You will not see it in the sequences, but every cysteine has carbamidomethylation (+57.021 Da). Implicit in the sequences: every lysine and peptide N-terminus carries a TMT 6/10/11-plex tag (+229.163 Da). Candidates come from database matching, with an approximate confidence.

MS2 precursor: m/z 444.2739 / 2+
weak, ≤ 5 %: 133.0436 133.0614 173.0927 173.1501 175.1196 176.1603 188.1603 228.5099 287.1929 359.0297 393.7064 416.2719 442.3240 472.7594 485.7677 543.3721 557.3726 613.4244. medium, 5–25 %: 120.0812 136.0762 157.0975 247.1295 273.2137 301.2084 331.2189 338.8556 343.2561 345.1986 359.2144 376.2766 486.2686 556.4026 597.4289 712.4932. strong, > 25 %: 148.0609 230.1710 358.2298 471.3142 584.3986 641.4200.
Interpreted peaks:
m/z 148.06: y1
m/z 247.13: y2
m/z 301.21: b1
m/z 358.23: b2
m/z 471.31: b3
m/z 584.40: b4
m/z 641.42: b5
m/z 273.21: a1
m/z 556.40: a4
m/z 613.42: a5
m/z 157.10: internal GV
m/z 230.17: cleaved tag
Ranking:
  AGLLGVE (prob. 0.99)
PTMs: only the fixed ones | Theoretical neutral mass: 886.5327 Da | Error: +0.6 ppm | Share of listed intensity explained: 74% | Bond coverage: 6 of 6 | Protein match: Multifunctional protein URA2 (URA2, P07259) | Location: 2109-2115 | Species: Saccharomyces cerevisiae | Termini: one end was not made by the enzyme | Order taken from the database: none

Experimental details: The sample analysed here came from Saccharomyces cerevisiae. The study asks which nuclear proteins change in abundance in the earliest stages of replicative aging in budding yeast. Nuclei from young daughter cells (about 0-2 generations) and moderately aged mother cells (about 6-7 generations) from mini-chemostat aging devices were compared by TMT proteomics, with 5 biological replicates per group multiplexed together. Sample details: strain: BY4743 (diploid); material: isolated nuclei. Protease for the digest: trypsin. The instrument was Q Exactive.